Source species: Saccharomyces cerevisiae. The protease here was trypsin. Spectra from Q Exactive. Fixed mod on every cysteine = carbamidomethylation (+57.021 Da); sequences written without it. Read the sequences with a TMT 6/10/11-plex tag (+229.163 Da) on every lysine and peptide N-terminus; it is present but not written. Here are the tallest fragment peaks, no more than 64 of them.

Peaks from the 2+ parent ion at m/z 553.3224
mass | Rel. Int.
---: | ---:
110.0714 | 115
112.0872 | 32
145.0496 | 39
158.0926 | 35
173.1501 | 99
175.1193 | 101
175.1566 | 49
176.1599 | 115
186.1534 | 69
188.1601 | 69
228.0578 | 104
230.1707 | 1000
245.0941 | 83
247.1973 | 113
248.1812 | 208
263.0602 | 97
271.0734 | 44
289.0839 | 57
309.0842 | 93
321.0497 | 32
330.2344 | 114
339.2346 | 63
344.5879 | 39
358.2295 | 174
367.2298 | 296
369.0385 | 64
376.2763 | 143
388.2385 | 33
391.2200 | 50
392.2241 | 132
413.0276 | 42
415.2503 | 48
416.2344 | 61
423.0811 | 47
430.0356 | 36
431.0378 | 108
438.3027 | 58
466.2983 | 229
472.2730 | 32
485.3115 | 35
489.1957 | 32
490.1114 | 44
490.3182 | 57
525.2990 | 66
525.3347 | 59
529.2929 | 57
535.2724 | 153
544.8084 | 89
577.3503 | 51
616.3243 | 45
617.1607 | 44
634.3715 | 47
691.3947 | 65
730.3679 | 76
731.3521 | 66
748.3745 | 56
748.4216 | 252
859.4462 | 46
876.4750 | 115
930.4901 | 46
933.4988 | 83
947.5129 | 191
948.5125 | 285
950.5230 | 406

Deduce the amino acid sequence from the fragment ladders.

A neutral mass of 1104.630 Da follows from the precursor at m/z 553.3224 with charge 2+.

Take water plus a proton (19.018) as the start and read the y series from the C-terminus:
y1 376.2763: +357.2585 = K(+229.16)
y2 490.3182: +114.0419 = N
y3 577.3503: +87.0321 = S
y4 634.3715: +57.0212 = G
y5 691.3947: +57.0232 = G
y6 748.4216: +57.0269 = G
The gap from the last y ion to the whole peptide (MH+) is 357.22, which corresponds to Q with the terminal +229.16

b ions read from the N-terminal end; the starting point is a proton (1.007):
b1 358.2295: +357.2222 = Q with the terminal +229.16
b2 415.2503: +57.0208 = G
b3 472.2730: +57.0227 = G
b4 529.2929: +57.0199 = G
b5 616.3243: +87.0314 = S
b6 730.3679: +114.0436 = N
Remaining mass between the last b ion and MH+ - H2O: 357.26 = K(+229.16)

Matched peptide: QGGGSNK. Calculated mass: 1104.629 Da.

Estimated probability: 0.99
Interpreted peaks: 230.1707: tag ion, 748.4216: y6, 358.2295: b1, 376.2763: y1, 330.2344: a1, 544.8084: p-NH3^2+, 730.3679: b6, 691.3947: y5, 490.3182: y2, 529.2929: b4, 577.3503: y3, 415.2503: b2, 634.3715: y4, 616.3243: b5, 472.2730: b3